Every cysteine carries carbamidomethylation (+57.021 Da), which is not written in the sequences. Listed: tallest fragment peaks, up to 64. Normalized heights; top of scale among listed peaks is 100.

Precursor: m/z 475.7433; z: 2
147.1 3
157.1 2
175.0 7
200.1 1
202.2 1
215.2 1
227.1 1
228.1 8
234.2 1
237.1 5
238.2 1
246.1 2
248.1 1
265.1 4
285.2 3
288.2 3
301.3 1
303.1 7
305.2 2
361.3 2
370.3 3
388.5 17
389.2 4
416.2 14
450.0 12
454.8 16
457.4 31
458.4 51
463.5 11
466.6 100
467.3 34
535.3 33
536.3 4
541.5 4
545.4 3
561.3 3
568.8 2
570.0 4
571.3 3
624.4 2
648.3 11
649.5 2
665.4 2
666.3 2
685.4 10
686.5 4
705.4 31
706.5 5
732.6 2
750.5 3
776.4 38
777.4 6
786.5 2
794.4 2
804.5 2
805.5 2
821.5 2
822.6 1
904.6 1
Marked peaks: {"157.1": "b2-H2O", "175.0": "b2", "228.1": "b3-H2O", "285.2": "b4-H2O", "288.2": "y3-NH3", "303.1": "b4", "305.2": "y3", "388.5": "y8++", "389.2": "y4-NH3", "416.2": "b5", "466.6": "p-H2O++", "535.3": "y5", "536.3": "y5 M+1", "545.4": "b6", "648.3": "y6", "685.4": "b8-H2O", "686.5": "b8-H2O M+1", "705.4": "y7", "706.5": "y7 M+1", "776.4": "y8", "777.4": "y8 M+1", "804.5": "b9"}
Proposed peptides:
1) SSAGIETGTK (0.99)
Mods: none
Elemental formula: C38H67N11O17
Mass error: +0.4 ppm
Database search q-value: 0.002
Stretches of unproven order: G8-T9

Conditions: The sample was taken from Arabidopsis thaliana. The protease used was trypsin. Acquired on LTQ Orbitrap Velos. Expect fragment mass errors of up to 0.5 m/z.